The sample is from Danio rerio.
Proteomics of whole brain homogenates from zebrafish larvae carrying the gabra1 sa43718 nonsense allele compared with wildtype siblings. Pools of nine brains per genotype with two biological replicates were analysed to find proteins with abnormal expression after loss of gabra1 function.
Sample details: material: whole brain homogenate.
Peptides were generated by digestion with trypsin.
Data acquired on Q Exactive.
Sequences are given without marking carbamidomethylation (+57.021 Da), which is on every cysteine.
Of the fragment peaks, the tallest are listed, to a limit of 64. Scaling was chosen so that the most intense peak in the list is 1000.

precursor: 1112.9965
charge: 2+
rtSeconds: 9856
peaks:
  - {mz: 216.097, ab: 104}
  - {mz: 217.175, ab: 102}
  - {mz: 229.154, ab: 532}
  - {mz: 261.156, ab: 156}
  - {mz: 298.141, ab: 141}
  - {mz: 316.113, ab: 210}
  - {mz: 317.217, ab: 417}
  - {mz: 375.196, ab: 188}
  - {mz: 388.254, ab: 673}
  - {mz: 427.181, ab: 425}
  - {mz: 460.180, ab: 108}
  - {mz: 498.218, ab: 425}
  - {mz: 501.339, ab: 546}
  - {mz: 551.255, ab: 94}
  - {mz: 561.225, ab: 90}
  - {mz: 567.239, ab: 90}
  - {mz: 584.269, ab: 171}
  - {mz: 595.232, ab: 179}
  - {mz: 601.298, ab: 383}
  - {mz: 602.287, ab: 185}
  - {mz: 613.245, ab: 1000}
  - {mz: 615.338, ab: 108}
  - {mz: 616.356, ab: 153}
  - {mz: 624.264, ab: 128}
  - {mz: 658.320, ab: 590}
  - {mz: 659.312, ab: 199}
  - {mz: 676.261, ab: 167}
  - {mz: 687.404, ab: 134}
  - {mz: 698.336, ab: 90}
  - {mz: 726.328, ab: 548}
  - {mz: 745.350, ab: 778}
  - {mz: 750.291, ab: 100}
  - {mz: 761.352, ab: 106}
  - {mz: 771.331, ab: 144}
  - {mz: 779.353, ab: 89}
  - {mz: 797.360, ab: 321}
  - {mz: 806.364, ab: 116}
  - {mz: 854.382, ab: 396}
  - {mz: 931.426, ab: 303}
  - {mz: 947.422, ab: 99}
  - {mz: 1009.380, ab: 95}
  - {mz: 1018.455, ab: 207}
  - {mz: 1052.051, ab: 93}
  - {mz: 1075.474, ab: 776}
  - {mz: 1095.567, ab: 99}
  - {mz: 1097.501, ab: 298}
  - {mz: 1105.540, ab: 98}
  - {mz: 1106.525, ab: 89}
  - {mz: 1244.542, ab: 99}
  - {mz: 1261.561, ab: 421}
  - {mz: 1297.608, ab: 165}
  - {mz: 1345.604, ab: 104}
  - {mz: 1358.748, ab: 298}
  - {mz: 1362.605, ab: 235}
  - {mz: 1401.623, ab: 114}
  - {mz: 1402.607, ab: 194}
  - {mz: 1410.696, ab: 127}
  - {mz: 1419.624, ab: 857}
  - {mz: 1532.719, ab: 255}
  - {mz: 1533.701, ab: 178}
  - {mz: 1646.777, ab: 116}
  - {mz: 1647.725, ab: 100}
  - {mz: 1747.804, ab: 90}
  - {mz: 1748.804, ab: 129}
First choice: FGGSETNLGTWGSWSGPENNK
How sure: 0.99
Alternative assignments: -
Calculated mass: 2223.9821 Da
Precursor error: -1.7 ppm
Backbone bonds with an ion: 14 of 20
Species: Danio rerio
Assigned peaks: 216.097 (int. TN); 261.156 (y2); 375.196 (y3); 460.180 (b5-H2O); 561.225 (b6-H2O); 584.269 (y5-NH3); 601.298 (y5); 658.320 (y6); 676.261 (b7-NH3); 745.350 (y7); 806.364 (b8); 931.426 (y8); 947.422 (b10-NH3); 1018.455 (y9); 1075.474 (y10); 1244.542 (y11-NH3); 1261.561 (y11); 1345.604 (y12-NH3); 1362.605 (y12); 1401.623 (y13-H2O); 1402.607 (y13-NH3); 1419.624 (y13); 1532.719 (y14); 1646.777 (y15); 1747.804 (y16); 1748.804 (y16 M+1)